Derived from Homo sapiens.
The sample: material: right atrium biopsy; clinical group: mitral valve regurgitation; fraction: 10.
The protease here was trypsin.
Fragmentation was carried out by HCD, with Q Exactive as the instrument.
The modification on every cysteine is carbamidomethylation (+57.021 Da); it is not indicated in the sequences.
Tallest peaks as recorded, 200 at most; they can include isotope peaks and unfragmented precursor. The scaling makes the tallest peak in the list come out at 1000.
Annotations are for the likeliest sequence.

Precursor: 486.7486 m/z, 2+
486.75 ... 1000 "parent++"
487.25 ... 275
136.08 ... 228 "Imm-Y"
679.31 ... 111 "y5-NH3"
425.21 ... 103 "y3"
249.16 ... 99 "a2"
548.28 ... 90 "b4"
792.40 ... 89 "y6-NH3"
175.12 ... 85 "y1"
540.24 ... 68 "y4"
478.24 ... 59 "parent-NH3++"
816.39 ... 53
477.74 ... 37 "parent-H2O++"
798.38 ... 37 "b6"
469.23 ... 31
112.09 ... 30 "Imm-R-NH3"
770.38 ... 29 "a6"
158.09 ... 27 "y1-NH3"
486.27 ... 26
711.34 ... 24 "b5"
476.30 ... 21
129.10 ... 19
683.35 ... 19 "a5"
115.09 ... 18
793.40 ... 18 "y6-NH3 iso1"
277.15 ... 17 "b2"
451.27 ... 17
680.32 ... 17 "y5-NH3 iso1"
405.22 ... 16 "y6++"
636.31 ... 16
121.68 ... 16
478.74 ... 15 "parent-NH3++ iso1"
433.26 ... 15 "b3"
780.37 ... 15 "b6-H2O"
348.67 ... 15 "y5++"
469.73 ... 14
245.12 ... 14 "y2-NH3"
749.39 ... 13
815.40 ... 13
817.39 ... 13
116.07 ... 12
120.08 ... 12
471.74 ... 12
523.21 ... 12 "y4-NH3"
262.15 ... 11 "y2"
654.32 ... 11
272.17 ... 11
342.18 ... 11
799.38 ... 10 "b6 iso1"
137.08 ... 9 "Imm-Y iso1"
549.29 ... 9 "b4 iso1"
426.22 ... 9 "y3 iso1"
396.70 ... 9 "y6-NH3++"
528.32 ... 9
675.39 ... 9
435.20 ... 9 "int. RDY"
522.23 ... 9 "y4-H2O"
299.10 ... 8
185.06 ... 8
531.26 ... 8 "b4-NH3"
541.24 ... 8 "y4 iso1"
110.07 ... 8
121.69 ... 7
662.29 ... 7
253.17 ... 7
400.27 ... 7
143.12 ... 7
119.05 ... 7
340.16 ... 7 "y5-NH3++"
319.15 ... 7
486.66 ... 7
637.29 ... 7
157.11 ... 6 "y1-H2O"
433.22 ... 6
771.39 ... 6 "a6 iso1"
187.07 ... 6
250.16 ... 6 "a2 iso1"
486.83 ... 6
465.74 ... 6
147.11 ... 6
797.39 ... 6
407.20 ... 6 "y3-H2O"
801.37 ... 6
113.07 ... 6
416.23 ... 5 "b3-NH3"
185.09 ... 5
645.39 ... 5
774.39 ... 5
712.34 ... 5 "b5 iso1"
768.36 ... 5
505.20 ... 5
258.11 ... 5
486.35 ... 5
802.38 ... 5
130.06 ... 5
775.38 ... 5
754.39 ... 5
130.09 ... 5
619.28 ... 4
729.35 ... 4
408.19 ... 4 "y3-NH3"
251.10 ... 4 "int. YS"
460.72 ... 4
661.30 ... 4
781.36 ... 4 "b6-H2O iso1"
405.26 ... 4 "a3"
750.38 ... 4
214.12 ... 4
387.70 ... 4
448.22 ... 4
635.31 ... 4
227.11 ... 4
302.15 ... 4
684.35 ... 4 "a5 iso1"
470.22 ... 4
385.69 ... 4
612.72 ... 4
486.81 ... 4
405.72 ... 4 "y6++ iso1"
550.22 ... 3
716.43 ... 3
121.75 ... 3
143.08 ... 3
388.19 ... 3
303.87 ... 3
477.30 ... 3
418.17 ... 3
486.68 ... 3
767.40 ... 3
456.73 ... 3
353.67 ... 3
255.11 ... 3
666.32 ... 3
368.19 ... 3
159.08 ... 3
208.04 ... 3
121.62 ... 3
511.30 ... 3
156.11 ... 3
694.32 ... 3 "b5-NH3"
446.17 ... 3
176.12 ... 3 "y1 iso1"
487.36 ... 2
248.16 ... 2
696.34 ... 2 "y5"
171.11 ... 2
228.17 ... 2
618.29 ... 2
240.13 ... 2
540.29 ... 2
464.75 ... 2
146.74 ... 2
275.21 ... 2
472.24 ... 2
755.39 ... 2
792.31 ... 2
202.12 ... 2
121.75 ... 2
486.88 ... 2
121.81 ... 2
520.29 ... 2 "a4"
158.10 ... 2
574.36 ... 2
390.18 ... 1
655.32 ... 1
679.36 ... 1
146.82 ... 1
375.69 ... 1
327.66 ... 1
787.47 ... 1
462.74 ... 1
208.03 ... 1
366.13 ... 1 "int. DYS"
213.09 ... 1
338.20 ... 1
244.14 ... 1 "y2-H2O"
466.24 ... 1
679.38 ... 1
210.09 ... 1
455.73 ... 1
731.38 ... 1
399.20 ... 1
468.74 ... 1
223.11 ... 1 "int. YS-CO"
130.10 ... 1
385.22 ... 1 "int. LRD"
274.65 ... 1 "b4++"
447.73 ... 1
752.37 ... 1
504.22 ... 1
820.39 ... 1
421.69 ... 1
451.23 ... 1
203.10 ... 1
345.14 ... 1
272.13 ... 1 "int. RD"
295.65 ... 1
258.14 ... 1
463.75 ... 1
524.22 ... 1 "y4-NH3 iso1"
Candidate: YLRDYSR [confident]
Mods: none | Chemical formula: C43H65N13O13 | Monoisotopic mass: 971.4825 Da | Precursor mass error: +0.2 ppm | Share of listed intensity explained: 71% | Cleavages seen: 6 of 6 | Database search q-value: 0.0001 | From protein: T-complex protein 1 subunit eta (CCT7, Q99832) | Species: Homo sapiens